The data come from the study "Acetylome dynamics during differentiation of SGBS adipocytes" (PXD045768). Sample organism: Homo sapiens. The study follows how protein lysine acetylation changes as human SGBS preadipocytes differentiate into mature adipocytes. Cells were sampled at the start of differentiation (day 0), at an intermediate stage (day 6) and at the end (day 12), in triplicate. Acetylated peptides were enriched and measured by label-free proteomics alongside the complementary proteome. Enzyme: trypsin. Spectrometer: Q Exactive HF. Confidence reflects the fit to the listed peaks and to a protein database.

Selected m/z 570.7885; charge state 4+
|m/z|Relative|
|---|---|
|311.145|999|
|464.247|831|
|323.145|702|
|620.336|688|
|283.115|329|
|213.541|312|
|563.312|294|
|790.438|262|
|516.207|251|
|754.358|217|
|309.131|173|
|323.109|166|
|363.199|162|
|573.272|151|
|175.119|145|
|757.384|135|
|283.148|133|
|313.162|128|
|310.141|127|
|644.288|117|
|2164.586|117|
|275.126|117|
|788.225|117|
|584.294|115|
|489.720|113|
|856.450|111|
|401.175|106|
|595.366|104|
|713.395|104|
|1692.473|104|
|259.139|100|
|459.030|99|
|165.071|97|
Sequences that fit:
* REDDKLVVEC[+57.0215]VM[+15.9949]K[+42.0106]GVTSTR | almost certain
Modified residues: carbamidomethylation on C10, oxidation on M12 and acetylation on K13
Elemental formula: C93H162N28O34S2
Theoretical neutral mass: 2279.1250 Da
Precursor mass error: -0.0 ppm
Intensity explained: 45%
Bonds covered: 12 of 18
Protein: Fatty acid-binding protein, adipocyte (FABP4, P15090)
Interpreted peaks: 175.119 [y1]; 363.199 [y3]; 464.247 [y4]; 563.312 [y5]; 620.336 [y6]; 790.438 [y7]; 313.162 [y8^3]; 401.175 [b3]; 516.207 [b4]; 644.288 [b5]; 757.384 [b6]; 856.450 [b7]; 573.272 [b14^3]; 259.139 [y2-NH3]